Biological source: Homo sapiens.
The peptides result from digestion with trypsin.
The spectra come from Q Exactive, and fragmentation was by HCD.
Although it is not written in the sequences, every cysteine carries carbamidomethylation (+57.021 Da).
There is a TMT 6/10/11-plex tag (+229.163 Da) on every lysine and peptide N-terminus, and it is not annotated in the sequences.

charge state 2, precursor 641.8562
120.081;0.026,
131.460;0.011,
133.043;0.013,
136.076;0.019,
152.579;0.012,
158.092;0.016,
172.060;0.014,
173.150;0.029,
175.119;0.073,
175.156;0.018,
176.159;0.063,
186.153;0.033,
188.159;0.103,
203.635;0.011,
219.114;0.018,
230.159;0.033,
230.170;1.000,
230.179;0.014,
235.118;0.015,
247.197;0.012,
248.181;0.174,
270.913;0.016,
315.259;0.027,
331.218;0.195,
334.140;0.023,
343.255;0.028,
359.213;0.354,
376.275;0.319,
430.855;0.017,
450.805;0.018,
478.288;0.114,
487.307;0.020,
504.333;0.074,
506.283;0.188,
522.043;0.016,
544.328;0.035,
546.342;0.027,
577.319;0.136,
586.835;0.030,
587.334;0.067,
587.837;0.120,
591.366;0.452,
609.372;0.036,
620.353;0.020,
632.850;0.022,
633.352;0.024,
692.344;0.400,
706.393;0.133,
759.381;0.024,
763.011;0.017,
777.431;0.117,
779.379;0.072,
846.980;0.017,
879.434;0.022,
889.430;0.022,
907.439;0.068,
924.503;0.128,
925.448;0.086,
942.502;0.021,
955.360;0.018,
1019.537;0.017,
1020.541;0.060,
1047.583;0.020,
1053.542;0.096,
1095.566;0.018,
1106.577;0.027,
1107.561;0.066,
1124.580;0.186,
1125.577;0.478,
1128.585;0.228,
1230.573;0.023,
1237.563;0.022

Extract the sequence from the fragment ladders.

The precursor m/z of 641.8562 at charge 2+ translates to a neutral mass of 1281.698 Da.

The y series goes from the C-terminus, and its starting value is water plus a proton (19.018):
y1 376.275: +357.257 = K(+229.16)
y2 504.333: +128.058 = Q
y3 591.366: +87.033 = S
y4 706.393: +115.027 = D
y5 777.431: +71.038 = A
y6 924.503: +147.072 = F
Intact peptide (MH+) less the final y ion: 358.20 = E with the terminal +229.16

b series, N-terminal end first, starting from the mass of a proton (1.007):
b1 359.213: +358.206 = E with the terminal +229.16
b2 506.283: +147.070 = F
b3 577.319: +71.036 = A
b4 692.344: +115.025 = D
b5 779.379: +87.035 = S
b6 907.439: +128.060 = Q
Last b -> MH+ - H2O (whole peptide): 357.26 = K(+229.16)

The spectrum is assigned to EFADSQK, calculated mass 1281.697 Da.

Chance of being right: 99%
Peak assignments: 230.170 cleaved tag, 591.366 y3, 692.344 b4, 359.213 b1, 376.275 y1, 331.218 a1, 506.283 b2, 577.319 b3, 706.393 y4, 924.503 y6, 777.431 y5, 478.288 a2, 504.333 y2, 779.379 b5, 907.439 b6, 120.081 imm F, 633.352 prec-18(2+) 13C, 334.140 FAD internal, 632.850 prec-18(2+), 889.430 b6-18, 487.307 y2-17, 219.114 FA internal